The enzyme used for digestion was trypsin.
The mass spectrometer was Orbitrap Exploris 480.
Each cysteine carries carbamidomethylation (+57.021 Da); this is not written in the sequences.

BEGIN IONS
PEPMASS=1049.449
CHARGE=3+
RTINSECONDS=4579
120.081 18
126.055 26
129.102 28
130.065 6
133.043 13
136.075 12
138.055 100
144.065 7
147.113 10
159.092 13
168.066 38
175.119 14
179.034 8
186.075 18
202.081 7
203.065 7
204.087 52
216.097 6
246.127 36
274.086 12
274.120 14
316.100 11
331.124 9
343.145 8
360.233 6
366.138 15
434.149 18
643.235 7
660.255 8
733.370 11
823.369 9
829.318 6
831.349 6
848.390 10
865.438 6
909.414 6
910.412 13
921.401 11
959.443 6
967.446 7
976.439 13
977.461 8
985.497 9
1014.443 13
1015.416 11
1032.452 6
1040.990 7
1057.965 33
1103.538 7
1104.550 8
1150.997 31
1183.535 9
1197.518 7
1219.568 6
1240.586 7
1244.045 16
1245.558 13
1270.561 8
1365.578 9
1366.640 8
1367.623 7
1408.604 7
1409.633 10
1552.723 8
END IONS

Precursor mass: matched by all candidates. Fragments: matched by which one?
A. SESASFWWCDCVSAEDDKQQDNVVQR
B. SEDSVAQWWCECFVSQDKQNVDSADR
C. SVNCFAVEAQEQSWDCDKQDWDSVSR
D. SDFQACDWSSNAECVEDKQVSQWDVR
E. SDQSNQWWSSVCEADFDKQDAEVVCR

E
Matched b and y ions stand at 1 for A, 1 for B, 1 for C, 2 for D and 17 for E.

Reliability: almost certain, 99%
Explained peaks:
immonium F 120.081
immonium C(cam) 133.043
immonium W 159.092
y1 175.119
b2 203.065
b3 331.124
b6-NH3 643.235
b6 660.255
y6 733.370
b7-NH3 829.318
y7 848.390
y15^2 921.401
y8-NH3 959.443
y8 976.439
y17^2 1014.443
y18^2 1057.965
y9 1104.550
y19^2 1150.997
y10 1219.568
y20^2 1244.045
y11 1366.640
y23^2 1408.604
y13 1552.723